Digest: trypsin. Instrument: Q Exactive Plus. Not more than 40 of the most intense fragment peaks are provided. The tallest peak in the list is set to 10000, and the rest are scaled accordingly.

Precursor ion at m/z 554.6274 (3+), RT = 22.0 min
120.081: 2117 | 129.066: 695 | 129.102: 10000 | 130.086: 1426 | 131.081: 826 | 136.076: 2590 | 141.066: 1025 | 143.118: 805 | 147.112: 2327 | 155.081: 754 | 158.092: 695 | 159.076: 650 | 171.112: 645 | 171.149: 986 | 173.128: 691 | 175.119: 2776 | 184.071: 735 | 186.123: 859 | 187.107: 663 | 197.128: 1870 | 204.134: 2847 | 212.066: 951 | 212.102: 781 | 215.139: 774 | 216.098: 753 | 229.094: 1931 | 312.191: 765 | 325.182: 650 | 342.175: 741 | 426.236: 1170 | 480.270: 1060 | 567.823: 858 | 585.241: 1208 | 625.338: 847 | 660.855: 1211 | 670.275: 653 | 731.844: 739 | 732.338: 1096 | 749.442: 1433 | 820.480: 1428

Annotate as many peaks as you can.
175.119 → y1
480.270 → y4
749.442 → y7
820.480 → y8
567.823 → y11++
625.338 → y12++
660.855 → y13++
229.094 → b2
342.175 → b3
158.092 → y1-NH3
212.066 → b2-NH3

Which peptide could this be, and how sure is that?
NNLADGEKAGLVHAPR, near certain

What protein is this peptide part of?
J domain-containing protein (PHATRDRAFT_27039, B7FXR6), residues 457 to 472.

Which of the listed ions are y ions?
y1, y4, y7, y8, y11, y12 and y13.

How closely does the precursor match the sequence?
Expected m/z 554.6288; deviation -2.5 ppm.

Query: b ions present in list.
b2 and b3.